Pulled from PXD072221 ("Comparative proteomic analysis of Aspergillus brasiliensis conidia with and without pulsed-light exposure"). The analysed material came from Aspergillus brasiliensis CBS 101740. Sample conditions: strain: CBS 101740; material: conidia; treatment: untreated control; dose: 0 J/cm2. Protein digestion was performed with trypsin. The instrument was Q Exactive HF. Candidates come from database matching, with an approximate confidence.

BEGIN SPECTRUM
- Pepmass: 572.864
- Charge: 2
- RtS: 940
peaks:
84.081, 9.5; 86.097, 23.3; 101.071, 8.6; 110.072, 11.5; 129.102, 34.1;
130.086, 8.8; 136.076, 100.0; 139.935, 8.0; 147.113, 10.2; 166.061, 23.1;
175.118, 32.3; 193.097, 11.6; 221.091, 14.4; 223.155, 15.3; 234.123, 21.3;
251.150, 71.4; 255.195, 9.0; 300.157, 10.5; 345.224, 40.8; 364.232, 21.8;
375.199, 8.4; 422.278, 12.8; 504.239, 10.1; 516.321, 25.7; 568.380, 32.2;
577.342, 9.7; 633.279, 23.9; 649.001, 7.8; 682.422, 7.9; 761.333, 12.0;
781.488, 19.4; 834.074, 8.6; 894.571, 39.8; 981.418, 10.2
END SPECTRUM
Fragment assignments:
ion	m/z
K-NH3 immonium	84.081
L/I immonium	86.097
H immonium	110.072
y1-H2O	129.102
y1-NH3	130.086
y1	147.113
a2	223.155
b2	251.150
b3	364.232
int. PPVK	422.278
y9^2+	516.321
y5	568.380
b5	577.342
y6	682.422
y7	781.488
y8	894.571
Assignment: LHLVNPPVKK
Chance of being right: 99%
Close rivals: none
Formula: C54H93N15O12
Theoretical neutral mass: 1143.7128 Da
Backbone bonds with an ion: 6 of 9
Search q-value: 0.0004
Protein: DUF6699 domain-containing protein (ASPBRDRAFT_122521, A0A1L9UR25)
Location: 81-90
Observed mass: 1143.713 Da
Probable second peptide in the scan: YGYQEEAER (2+, m/z 572.75): y1 175.118, b2 221.091, y3 375.199, y4 504.239, y5 633.279, y8 981.418